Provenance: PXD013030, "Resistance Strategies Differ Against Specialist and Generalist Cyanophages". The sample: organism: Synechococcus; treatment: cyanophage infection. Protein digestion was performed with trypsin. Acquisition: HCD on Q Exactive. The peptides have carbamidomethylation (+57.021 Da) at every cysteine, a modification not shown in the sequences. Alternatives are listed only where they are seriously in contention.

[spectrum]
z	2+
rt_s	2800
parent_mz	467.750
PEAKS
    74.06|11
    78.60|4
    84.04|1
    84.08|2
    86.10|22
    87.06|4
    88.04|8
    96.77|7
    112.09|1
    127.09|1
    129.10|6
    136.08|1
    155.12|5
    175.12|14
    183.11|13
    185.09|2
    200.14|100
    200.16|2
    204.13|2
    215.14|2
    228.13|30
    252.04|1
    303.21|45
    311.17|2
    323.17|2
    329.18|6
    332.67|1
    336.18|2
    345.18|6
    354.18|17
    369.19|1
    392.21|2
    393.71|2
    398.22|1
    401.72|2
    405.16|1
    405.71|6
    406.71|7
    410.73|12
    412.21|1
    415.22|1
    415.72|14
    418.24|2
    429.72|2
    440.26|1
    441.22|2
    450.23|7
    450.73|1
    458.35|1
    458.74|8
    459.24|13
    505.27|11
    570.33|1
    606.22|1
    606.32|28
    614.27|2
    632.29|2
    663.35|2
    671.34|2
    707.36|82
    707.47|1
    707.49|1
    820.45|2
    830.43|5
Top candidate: NLTTSDKR, very high, 99%
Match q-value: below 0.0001
Precursor neutral mass: 933.485 Da
Order not shown by the fragments: none
Explained peaks: imm. T (74.06), imm. K-NH3 (84.08), imm. L/I (86.10), a1 (87.06), imm. D (88.04), imm. R-NH3 (112.09), y1 (175.12), a2 (200.14), internal LT (215.14), b2 (228.13), y2 (303.21), b3-H2O (311.17), b3 (329.18), y6-H2O++ (345.18), y6++ (354.18), y7-H2O++ (401.72), internal TTSD (405.16), y7++ (410.73), b4-H2O (412.21), y3 (418.24), precursor-H2O++ (458.74), precursor-NH3++ (459.24), y4 (505.27), y5 (606.32), b6-H2O (614.27), b6 (632.29), y6 (707.36), y7 (820.45)